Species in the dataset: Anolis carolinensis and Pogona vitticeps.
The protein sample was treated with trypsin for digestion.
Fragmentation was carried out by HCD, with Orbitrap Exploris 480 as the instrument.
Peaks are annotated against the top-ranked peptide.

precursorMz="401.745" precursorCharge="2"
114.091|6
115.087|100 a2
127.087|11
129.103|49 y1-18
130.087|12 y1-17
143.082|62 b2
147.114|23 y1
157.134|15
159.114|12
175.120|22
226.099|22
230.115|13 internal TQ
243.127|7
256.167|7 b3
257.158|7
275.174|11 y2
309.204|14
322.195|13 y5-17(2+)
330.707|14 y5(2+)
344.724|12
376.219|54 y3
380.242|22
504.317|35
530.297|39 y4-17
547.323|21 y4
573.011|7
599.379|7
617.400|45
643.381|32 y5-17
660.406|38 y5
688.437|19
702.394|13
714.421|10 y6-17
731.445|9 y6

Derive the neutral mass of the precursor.
It is 801.475 Da, since (m/z − 1.00728) × 2 gives that value.

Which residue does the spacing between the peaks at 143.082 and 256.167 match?
Observed difference: 113.085. Matching residue: leucine or isoleucine (L/I). Residue mass: 113.084.

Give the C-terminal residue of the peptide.
K (lysine).

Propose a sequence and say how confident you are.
{"AALK[Carbamyl]TQK": 0.90}

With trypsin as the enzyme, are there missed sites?
No missed sites.

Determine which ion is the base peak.
The peak at m/z 115.087 is the ion a2, which here means the first 2 residues (AA), charge 1+, minus CO.

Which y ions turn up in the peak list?
y1, y2, y3, y4, y5 and y6.